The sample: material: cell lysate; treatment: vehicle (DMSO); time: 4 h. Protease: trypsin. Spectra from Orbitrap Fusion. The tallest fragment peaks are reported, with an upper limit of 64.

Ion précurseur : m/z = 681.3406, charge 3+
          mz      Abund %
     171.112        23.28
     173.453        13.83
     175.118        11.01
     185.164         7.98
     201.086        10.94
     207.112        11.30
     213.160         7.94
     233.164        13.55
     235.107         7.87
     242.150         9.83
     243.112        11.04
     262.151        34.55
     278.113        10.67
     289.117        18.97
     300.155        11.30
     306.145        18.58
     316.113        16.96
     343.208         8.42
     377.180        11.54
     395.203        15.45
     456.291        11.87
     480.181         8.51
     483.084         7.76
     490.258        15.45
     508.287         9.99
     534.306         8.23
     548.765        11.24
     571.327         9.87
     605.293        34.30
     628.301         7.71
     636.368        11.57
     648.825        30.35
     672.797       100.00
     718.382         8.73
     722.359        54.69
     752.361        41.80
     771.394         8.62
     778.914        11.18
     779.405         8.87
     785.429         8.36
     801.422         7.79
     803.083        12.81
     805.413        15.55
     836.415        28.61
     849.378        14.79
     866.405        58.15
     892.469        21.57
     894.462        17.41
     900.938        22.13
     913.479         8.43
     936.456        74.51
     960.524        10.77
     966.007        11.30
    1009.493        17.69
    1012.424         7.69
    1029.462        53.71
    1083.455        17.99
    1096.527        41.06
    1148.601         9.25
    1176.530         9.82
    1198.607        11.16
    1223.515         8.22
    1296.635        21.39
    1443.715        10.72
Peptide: AVAEDLFSLSDEEKIYGR
Probability: 0.99
Runners-up: none
Modifications: none; Monoisotopic mass: 2041.0004 Da; Precursor mass error: -0.2 ppm; Explained intensity: 36%; Source protein: Putative selenate reductase, YgfK subunit (CLOSTASPAR_03229, C0D1U0); Location: 834-851; Taxon: [Clostridium] asparagiforme; Observed mass: 2041.000 Da
What each peak is:
171.112  b2
175.118  y1
242.150  b3
300.155  internal-VAE
316.113  internal-AED
395.203  y3
508.287  y4
548.765  y9(2+)
648.825  y11(2+)
722.359  y12(2+)
836.415  y14(2+)
894.462  y7
900.938  y15(2+)
936.456  y16(2+)
1009.493  y8
1096.527  y9
1296.635  y11
1443.715  y12